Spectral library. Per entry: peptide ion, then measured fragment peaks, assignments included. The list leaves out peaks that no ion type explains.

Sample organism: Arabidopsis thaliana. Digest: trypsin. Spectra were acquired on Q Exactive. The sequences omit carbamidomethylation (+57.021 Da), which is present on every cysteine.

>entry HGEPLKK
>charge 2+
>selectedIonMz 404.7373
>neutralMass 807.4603
70.066;13 <P immonium>
84.081;61 <K-NH3 immonium>
86.097;9 <L/I immonium>
101.108;2 <K immonium>
110.072;69 <H immonium>
129.102;100 <y1-H2O>
130.086;31 <y1-NH3>
147.113;33 <y1>
167.094;1 <a2>
183.149;6 <internal PL-CO>
195.088;21 <b2>
211.144;8 <internal PL>
242.186;3 <internal LK>
257.195;1 <y2-H2O>
275.208;8 <y2>
284.124;6 <internal GEP>
306.119;17 <b3-H2O>
324.130;30 <b3>
339.238;11 <internal PLK>
421.183;6 <b4>
485.343;6 <y4>
506.273;9 <a5>
534.265;13 <b5>
662.365;1 <b6>
671.407;6 <y6>
$$$$
Confidence: firm